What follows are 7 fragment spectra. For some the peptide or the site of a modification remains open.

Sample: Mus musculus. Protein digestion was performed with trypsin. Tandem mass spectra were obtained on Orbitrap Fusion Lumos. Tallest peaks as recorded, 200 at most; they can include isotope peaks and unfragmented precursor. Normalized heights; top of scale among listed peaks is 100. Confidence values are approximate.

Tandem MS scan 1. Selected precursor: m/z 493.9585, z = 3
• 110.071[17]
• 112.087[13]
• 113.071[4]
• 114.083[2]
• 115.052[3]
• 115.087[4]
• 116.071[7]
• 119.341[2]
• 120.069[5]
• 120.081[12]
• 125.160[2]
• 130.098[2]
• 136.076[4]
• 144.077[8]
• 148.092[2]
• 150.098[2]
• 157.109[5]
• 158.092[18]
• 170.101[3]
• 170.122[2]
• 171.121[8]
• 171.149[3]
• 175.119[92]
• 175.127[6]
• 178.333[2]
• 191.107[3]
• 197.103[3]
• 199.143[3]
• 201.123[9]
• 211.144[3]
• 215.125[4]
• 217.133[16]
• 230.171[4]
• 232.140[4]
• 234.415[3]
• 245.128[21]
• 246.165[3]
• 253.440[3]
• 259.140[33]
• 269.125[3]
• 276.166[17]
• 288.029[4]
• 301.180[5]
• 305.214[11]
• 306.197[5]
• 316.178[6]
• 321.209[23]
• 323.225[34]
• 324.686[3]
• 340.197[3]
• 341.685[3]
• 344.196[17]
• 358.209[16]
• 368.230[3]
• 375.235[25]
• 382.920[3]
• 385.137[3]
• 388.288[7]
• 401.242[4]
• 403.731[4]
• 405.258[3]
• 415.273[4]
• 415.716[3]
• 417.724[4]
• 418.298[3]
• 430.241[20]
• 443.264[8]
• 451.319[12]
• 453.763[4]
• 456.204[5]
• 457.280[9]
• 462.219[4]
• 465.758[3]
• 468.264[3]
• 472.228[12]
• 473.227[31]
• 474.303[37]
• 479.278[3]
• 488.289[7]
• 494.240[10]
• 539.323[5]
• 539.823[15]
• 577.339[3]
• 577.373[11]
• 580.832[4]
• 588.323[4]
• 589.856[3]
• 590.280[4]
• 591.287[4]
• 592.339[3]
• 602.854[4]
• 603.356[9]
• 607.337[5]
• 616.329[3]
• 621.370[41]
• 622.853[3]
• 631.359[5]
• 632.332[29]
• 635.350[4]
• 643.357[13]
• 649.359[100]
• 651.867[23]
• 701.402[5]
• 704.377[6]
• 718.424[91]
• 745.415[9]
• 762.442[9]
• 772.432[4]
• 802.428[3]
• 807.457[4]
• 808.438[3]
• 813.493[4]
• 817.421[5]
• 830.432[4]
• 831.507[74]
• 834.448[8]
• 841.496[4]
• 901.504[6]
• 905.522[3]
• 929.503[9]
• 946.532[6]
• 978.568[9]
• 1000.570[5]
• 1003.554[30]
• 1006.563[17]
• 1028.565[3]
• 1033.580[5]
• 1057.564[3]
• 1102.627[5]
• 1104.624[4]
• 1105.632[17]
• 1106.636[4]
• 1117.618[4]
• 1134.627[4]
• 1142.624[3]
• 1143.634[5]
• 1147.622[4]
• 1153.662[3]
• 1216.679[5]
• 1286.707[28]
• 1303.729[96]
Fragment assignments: none
Possible peptides: not identified

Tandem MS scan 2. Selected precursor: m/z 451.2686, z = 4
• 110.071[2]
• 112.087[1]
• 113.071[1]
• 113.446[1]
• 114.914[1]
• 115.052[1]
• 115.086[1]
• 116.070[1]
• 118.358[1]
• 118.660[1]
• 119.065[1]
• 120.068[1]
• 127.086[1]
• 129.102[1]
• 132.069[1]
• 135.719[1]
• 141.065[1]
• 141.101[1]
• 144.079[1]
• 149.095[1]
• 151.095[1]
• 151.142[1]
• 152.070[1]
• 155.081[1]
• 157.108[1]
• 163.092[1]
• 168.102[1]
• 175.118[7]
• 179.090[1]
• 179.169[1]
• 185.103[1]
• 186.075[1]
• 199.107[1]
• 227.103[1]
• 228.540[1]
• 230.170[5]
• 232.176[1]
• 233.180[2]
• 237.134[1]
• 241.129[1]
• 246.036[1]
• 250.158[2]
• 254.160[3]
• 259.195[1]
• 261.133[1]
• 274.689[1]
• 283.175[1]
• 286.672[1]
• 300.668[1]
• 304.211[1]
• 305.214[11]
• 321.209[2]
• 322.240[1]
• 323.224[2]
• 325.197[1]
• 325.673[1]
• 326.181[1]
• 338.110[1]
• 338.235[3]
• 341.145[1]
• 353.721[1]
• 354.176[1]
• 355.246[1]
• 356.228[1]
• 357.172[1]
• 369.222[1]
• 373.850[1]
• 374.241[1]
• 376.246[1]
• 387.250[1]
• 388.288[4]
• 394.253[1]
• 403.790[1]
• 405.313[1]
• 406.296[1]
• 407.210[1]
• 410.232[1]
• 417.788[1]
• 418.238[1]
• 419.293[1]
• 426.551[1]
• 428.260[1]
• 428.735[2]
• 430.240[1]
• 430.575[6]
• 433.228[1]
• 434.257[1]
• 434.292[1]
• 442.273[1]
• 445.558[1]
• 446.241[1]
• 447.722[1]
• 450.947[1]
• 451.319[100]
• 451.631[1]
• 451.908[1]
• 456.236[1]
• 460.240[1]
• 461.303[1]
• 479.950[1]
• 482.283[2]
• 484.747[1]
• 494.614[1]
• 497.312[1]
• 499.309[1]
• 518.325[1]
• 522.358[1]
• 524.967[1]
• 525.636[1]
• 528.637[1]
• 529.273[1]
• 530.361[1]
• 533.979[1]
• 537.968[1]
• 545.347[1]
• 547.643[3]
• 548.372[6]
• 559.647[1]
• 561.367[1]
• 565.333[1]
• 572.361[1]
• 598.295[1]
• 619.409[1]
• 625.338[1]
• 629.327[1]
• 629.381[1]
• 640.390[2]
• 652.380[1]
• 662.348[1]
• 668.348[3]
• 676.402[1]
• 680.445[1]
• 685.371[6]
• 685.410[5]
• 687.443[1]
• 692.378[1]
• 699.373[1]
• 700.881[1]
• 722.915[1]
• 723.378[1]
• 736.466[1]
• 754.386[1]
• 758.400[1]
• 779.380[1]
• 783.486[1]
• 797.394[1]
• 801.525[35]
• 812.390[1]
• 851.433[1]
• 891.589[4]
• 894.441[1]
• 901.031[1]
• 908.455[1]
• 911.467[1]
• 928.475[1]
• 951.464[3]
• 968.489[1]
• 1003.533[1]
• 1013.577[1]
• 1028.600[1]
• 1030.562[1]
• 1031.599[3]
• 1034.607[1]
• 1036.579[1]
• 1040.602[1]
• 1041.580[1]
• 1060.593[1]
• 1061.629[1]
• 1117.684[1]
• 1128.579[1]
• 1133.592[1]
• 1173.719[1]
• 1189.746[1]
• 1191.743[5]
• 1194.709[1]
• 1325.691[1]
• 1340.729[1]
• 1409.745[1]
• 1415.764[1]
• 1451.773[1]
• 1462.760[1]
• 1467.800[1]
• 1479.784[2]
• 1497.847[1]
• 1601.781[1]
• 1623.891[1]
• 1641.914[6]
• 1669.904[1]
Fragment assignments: 112.087 Imm-R-NH3 | 157.108 y1-H2O | 175.118 y1 | 250.158 y4++ | 305.214 whole tag | 325.197 y3-H2O | 326.181 y3-NH3 | 417.788 b2++ | 447.722 y8-NH3++ | 456.236 y8++ | 482.283 y4-NH3 | 484.747 y9++ | 499.309 y4 | 652.380 b7++ | 668.348 y6-NH3 | 685.371 y6 | 797.394 y7-NH3 | 891.589 b3 | 894.441 y8-NH3 | 911.467 y8 | 951.464 y9-NH3 | 968.489 y9 | 1117.684 b5
Possible peptides:
1) [TMTpro]-PK[TMTpro]GPEGERPAR 99%
Cleavages seen: 5 of 10

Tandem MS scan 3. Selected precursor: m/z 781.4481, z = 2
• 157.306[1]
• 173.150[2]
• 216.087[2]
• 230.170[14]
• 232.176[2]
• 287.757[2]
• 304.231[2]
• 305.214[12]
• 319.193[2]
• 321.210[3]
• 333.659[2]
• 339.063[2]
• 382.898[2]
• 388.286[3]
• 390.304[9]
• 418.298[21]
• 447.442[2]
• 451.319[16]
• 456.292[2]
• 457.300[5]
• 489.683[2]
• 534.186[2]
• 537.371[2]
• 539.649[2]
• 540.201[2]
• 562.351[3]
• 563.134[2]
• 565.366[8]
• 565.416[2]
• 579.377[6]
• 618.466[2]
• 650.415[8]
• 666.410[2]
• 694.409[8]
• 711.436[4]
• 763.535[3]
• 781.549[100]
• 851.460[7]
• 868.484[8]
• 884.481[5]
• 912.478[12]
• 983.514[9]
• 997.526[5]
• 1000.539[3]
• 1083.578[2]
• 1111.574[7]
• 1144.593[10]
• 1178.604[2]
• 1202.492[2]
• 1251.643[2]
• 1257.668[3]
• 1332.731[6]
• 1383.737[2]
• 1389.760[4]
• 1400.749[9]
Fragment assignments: 305.214 whole tag | 390.304 a1 | 418.298 b1 | 451.319 y1 | 537.371 a2 | 562.351 y2-NH3 | 565.366 b2 | 579.377 y2 | 650.415 y3 | 666.410 a3 | 694.409 b3 | 851.460 y4-NH3 | 868.484 y4 | 884.481 a4 | 912.478 b4 | 983.514 b5 | 997.526 y5 | 1083.578 a6 | 1111.574 b6 | 1144.593 y6
Possible peptides:
1) [TMTpro]-LFEW[Dioxidation]AQK[TMTpro] 90%
Cleavages seen: 6 of 6

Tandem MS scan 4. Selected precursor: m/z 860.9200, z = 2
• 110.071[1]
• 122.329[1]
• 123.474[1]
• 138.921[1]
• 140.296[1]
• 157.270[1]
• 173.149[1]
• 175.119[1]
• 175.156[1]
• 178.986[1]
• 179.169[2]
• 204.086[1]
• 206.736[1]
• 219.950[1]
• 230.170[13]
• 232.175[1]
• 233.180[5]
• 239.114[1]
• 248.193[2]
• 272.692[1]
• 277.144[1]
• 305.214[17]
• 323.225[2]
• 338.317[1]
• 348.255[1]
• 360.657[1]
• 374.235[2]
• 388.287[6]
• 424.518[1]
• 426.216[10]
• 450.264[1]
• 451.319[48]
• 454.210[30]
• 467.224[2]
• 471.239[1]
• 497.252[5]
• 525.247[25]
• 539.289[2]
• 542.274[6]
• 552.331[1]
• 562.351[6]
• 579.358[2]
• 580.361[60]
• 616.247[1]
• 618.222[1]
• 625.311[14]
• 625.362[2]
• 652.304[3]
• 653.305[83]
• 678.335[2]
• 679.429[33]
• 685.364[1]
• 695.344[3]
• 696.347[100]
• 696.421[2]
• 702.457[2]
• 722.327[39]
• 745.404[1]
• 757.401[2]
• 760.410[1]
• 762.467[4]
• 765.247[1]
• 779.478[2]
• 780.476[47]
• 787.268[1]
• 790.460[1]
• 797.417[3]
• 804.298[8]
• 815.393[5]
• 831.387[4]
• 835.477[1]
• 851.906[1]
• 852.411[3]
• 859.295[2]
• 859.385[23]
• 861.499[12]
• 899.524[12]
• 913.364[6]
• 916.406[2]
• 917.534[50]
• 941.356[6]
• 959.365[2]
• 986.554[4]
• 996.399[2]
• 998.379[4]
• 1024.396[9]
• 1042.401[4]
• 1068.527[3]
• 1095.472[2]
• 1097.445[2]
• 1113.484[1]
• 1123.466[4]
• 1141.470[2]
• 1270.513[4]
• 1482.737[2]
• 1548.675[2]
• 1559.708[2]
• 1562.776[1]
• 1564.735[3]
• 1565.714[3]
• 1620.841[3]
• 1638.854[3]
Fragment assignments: 110.071 Imm-H | 239.114 internal HT | 305.214 whole tag | 426.216 a1 | 450.264 y5-H2O++ | 451.319 y1 | 454.210 b1 | 467.224 internal HTVE | 497.252 a2 | 525.247 b2 | 562.351 y2-H2O | 580.361 y2 | 625.311 a3 | 653.305 b3 | 679.429 y3 | 762.467 y4-H2O | 780.476 y4 | 787.268 b4-NH3 | 804.298 b4 | 851.906 precursor-H2O++ | 852.411 precursor-NH3++ | 899.524 y5-H2O | 913.364 a5 | 917.534 y5 | 941.356 b5 | 1024.396 b6-H2O | 1042.401 b6 | 1068.527 y6 | 1113.484 a7 | 1123.466 b7-H2O | 1141.470 b7 | 1270.513 b8
Possible peptides:
1) [+304.2071]-C[+45.9877]AQC[+47.9847]HTVEK[+304.2071] 40%

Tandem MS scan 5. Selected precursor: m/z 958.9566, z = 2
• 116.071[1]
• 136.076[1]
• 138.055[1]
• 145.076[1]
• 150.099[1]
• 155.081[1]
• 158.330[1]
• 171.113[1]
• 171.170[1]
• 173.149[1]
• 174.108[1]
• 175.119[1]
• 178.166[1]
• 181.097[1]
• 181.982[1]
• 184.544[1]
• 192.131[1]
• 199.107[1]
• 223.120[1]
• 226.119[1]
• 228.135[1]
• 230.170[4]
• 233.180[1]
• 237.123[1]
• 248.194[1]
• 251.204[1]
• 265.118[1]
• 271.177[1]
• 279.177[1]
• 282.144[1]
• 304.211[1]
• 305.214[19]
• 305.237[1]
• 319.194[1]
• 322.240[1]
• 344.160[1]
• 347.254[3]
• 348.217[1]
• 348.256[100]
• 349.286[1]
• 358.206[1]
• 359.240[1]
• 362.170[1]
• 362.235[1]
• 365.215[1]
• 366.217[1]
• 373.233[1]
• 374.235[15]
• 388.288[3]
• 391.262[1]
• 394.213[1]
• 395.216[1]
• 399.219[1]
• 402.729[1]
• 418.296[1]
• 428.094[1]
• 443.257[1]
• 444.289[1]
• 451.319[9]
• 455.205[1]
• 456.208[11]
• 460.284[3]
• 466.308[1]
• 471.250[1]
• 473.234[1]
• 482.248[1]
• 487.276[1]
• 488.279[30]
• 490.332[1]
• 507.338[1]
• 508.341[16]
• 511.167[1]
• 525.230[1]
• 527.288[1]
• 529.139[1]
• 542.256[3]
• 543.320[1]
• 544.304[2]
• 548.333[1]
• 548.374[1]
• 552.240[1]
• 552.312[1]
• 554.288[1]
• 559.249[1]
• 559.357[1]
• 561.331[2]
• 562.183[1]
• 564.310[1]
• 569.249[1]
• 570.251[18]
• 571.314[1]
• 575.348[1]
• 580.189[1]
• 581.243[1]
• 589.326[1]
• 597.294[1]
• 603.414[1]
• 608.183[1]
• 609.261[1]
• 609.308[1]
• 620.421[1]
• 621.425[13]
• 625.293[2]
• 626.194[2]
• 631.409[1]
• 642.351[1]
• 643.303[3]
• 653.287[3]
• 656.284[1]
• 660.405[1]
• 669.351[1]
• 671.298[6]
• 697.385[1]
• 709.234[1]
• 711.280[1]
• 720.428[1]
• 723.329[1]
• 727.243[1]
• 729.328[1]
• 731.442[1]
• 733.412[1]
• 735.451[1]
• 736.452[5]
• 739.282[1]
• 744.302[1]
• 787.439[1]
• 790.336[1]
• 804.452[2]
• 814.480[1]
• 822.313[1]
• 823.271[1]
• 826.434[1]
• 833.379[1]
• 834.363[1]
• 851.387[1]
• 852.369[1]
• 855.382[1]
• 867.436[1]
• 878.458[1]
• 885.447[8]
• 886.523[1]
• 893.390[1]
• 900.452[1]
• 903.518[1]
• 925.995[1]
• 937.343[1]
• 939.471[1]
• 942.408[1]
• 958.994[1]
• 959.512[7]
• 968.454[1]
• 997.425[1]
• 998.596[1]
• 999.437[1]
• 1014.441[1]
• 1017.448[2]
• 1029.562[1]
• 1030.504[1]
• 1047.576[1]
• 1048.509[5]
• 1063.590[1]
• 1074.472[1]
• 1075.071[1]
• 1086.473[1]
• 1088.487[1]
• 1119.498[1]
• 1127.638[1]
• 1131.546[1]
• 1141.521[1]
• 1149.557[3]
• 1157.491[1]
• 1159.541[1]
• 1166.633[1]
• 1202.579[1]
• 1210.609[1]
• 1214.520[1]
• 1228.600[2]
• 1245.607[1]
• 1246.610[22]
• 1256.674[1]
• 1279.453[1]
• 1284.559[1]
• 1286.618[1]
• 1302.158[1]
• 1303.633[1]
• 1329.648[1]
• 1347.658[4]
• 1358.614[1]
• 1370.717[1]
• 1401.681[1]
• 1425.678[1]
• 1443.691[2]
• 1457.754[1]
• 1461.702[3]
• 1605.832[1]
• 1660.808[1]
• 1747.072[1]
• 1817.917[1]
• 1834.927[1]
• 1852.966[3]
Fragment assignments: 136.076 Imm-Y | 171.113 internal LG | 181.097 internal TP-H2O | 199.107 internal TP | 237.123 internal TY-CO | 265.118 internal TY | 305.214 whole tag | 344.160 internal PTY-H2O | 362.170 internal PTY | 428.094 internal YC[+45.9877]D | 451.319 y1 | 456.208 b1 | 490.332 y2-H2O | 508.341 y2 | 511.167 internal PTYC[+45.9877] | 529.139 internal TYC[+45.9877]D | 542.256 a2 | 552.240 b2-H2O | 570.251 b2 | 603.414 y3-H2O | 621.425 y3 | 626.194 internal PTYC[+45.9877]D | 643.303 a3 | 653.287 b3-H2O | 671.298 b3 | 736.452 y4 | 739.282 internal PTYC[+45.9877]DL | 851.387 b5-H2O | 852.369 b5-NH3 | 867.436 y5-H2O | 885.447 y5 | 1014.441 b6-H2O | 1030.504 y6-H2O | 1048.509 y6 | 1131.546 y7-H2O | 1149.557 y7 | 1228.600 y8-H2O | 1246.610 y8 | 1279.453 b8-NH3 | 1329.648 y9-H2O | 1347.658 y9 | 1443.691 y10-H2O | 1461.702 y10
Possible peptides:
1) [+304.2071]-C[+47.9847]NTPTYC[+45.9877]DLGK[+304.2071] 40%

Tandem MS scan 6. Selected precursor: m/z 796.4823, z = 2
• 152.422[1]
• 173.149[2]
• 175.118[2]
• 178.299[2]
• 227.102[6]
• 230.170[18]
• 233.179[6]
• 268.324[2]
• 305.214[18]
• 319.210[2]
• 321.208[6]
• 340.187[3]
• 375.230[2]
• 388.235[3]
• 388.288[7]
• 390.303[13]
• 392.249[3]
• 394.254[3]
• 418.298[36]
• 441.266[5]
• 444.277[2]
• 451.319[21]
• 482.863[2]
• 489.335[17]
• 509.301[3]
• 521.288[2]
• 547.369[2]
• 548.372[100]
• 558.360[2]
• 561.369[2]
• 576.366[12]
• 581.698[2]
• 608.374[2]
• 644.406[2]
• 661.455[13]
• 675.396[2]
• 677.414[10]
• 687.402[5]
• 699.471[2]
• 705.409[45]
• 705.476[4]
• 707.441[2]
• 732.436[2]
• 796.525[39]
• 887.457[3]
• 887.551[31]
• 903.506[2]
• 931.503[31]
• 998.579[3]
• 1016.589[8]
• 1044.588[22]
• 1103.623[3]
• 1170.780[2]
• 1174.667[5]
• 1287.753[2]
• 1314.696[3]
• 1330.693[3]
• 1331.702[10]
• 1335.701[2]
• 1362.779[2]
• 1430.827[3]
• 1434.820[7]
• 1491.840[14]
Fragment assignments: 227.102 internal EP | 305.214 whole tag | 340.187 internal PEI | 390.303 a1 | 418.298 b1 | 444.277 y5++ | 451.319 y1 | 489.335 b2 | 548.372 y2 | 558.360 b3-H2O | 576.366 b3 | 661.455 y3 | 677.414 a4 | 687.402 b4-H2O | 705.409 b4 | 887.551 y5 | 903.506 a6 | 931.503 b6 | 998.579 y6-H2O | 1016.589 y6 | 1044.588 b7 | 1103.623 y7 | 1174.667 y8
Possible peptides:
1) [TMTpro]-LASEPEIPK[TMTpro] 99%
Cleavages seen: 7 of 8

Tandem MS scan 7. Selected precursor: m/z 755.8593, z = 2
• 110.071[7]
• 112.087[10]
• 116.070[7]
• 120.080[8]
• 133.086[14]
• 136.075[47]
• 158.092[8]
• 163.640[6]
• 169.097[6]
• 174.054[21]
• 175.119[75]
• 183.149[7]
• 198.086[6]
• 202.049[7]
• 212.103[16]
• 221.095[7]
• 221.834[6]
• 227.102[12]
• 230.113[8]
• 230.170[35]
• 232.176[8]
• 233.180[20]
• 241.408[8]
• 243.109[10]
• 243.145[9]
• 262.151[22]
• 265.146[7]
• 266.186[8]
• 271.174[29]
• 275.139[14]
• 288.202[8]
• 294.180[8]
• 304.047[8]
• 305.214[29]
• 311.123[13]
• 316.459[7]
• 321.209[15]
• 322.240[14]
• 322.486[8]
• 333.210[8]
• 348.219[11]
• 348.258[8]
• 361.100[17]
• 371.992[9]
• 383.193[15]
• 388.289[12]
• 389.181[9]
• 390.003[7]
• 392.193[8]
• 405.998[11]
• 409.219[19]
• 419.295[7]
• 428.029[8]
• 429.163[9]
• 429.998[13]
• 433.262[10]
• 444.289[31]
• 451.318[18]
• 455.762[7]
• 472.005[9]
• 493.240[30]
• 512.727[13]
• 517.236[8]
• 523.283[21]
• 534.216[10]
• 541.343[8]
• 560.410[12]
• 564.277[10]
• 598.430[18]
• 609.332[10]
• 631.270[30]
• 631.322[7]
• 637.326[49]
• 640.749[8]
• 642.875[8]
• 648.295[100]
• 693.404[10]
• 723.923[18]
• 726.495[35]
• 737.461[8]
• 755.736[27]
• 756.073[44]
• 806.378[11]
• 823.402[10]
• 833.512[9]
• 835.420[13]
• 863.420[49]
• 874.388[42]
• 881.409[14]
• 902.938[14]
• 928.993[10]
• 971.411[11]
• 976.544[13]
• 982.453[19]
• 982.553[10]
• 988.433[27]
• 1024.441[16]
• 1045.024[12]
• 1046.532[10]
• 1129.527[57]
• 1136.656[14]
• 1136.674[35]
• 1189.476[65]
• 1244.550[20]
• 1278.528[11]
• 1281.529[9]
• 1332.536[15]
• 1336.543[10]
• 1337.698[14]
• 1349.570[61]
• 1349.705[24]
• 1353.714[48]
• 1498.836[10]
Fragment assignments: 112.087 Imm-R-NH3 | 158.092 y1-NH3 | 175.119 y1 | 271.174 y2-NH3 | 288.202 y2 | 305.214 whole tag | 361.100 internal PNC[+45.9877] | 523.283 b1 | 534.216 y4-NH3 | 609.332 a2 | 631.270 y5-NH3 | 637.326 b2 | 648.295 y5 | 835.420 a4 | 863.420 b4 | 874.388 y7 | 971.411 y8-NH3 | 988.433 y8
Possible peptides:
1) [+304.2071]-W[+31.9898]NPEPNC[+45.9877]IR 40%